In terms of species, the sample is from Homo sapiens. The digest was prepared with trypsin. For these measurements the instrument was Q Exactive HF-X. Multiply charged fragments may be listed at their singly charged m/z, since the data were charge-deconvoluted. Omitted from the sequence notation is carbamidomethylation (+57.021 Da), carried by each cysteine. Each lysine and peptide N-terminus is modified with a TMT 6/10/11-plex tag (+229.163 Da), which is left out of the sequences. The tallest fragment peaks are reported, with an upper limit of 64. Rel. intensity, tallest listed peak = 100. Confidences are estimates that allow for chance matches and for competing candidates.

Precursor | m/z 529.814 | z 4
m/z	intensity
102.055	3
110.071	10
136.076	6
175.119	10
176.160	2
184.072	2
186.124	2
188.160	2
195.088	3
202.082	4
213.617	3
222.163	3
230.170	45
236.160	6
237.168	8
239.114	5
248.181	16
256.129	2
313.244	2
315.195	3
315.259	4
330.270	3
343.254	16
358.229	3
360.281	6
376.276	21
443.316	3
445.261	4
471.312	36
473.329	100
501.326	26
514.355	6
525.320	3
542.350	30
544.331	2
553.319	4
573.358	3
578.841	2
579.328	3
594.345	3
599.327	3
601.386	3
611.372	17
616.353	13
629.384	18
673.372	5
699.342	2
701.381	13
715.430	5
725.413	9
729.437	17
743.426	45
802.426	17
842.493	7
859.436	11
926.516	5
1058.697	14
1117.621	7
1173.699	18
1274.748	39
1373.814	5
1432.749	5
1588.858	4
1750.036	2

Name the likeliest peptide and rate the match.
#1 LQASNVTNKNDPK | 99%

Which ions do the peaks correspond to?
y1 = 376.276 | y2 = 473.329 | y2 2+ = 237.168 | y6 = 1173.699 | y7 = 1274.748 | y8 = 1373.814 | b1 = 343.254 | b2 = 471.312 | b3 = 542.350 | b4 = 629.384 | b5 = 743.426 | b6 = 842.493 | y6-NH3 2+ = 578.841 | b4-H2O = 611.372 | b5-H2O = 725.413 | b7-NH3 = 926.516 | a1 = 315.259 | a2 = 443.316 | a3 = 514.355 | a4 = 601.386 | a5 = 715.430 | int(SN-H2O) = 184.072 | int(SN) = 202.082 | int(TNK) = 573.358 | int(NKND) = 701.381 | tag ion = 230.170

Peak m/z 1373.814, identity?
The identity of the m/z 1373.814 peak is y8: the last 8 residues (VTNKNDPK), charge 1+.

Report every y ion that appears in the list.
y1, y2, y6, y7 and y8.

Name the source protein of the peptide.
RNA-binding protein Raly (RALY, Q9UKM9), residues 5 to 17.

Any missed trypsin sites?
Missed sites: 1, after K9.